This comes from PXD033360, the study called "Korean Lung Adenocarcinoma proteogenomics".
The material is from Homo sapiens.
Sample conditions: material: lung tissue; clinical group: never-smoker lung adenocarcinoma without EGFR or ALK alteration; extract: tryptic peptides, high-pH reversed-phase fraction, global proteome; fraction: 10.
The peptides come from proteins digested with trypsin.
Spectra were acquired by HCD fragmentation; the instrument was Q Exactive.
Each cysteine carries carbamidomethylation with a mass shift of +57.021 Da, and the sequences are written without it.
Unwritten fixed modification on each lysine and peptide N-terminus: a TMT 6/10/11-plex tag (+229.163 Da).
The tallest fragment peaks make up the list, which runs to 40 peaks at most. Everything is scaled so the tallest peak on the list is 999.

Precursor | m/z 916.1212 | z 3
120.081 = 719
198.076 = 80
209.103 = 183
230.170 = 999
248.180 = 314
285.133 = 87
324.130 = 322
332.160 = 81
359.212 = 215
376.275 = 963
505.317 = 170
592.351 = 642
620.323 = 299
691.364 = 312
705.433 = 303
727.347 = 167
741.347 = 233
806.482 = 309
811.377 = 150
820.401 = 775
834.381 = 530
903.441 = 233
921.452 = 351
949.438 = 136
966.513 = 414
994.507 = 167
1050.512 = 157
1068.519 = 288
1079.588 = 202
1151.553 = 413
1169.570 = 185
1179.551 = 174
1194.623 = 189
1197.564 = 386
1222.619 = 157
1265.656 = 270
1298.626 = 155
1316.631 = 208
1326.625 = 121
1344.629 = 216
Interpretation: EFNAETFT(+27.99)FHADICTLSEK, 85%
Elemental formula: C117[13C]8H186N26[15N]2O39S | Calculated mass: 2745.3362 Da | Error: +2.0 ppm | Explained intensity: 85% | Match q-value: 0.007 | From protein: Albumin (ALB, P02768) | Protein positions: 525-543 | Order not fixed by the main ion series: F2-N3
Annotation:
376.275 y1
505.317 y2
592.351 y3
705.433 y4
806.482 y5
966.513 y6
1079.588 y7
1194.623 y8
1265.656 y9
359.212 b1
620.323 b3
691.364 b4
820.401 b5
921.452 b6
1068.519 b7
1197.564 b8
1344.629 b9
741.347 b10^2
834.381 b12^2
903.441 b6-H2O
1050.512 b7-H2O
1179.551 b8-H2O
1326.625 b9-H2O
1169.570 a8
1316.631 a9
209.103 int. HA
285.133 int. FH
324.130 int. HAD
120.081 Imm-F
230.170 whole tag